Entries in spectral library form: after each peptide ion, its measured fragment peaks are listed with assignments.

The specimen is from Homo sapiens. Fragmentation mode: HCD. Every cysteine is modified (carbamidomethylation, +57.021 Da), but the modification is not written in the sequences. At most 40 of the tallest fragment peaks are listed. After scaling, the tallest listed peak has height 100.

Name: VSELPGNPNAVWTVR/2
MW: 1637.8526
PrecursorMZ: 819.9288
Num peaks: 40
127.087 6 internal PG-CO
155.081 9 internal PG
169.096 13 b2-H2O
175.119 11 y1
187.107 12 b2
197.128 8
200.102 9
201.087 6
215.138 7
218.114 6
242.149 25
269.124 20 internal PGN
298.139 50 b3-H2O
316.149 30 b3
330.162 11
338.181 7
375.234 6 y3
419.104 14
429.232 8 b4
533.148 15
561.315 12 y4
597.305 7 y11-NH3++
605.818 32 y11++
660.382 6 y5
662.364 8 y12++
698.423 12
720.390 6
867.449 10
890.511 8
942.512 57 y8
954.473 6
995.509 7
1056.557 7 y9
1057.546 7
1067.562 6
1113.580 14 y10
1195.636 6
1210.628 100 y11
1284.669 20
1421.783 6
Conf.: 0.99

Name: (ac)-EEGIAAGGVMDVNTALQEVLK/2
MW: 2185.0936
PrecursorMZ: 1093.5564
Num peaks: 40
136.076 7
147.113 8 y1
172.061 8 b1
173.129 7
175.119 7
187.072 8 internal EG
260.198 7 y2
301.103 17 b2
340.114 7 b3-H2O
358.125 100 b3
371.193 7 internal LQE
412.321 8
430.332 8
443.214 23 a4
448.342 11
453.198 14 b4-H2O
471.209 75 b4
488.307 8 y4
524.235 7 b5-H2O
542.247 63 b5
561.373 9
579.383 7
597.394 9
613.284 23 b6
615.405 14
616.362 9 y5
670.305 11 b7
727.323 11 b8
729.452 11 y6
800.489 7 y7
826.392 9 b9
1015.579 20 y9
1114.646 13 y10
1229.678 25 y11
1360.716 45 y12
1459.785 8 y13
1516.807 14 y14
1573.828 39 y15
1644.860 14 y16
1715.905 13 y17
Conf.: 0.99

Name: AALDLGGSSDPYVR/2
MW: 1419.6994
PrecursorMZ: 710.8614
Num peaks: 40
115.088 8 a2
129.104 1
143.082 13 b2
145.294 1
145.573 1
157.134 1
175.120 7 y1
186.554 1
201.125 6 internal LD-CO
211.146 11
229.119 13 internal LD
256.165 12 b3
286.141 2 internal DLG
300.157 17 internal ALD
305.995 7
324.230 2
325.191 2
337.025 8
342.203 3 internal LDL
353.184 3 b4-H2O
371.195 51 b4
410.203 2
428.217 3
439.258 4
456.286 10 a5
484.278 4 b5
485.243 2
525.766 3 y10++
534.307 86 y4
639.133 3
649.332 2 y5
662.819 2
736.366 12 y6
823.401 12 y7
880.420 32 y8
887.420 2 b10
937.443 100 y9
1004.671 2
1050.529 24 y10
1165.555 26 y11
Conf.: 0.99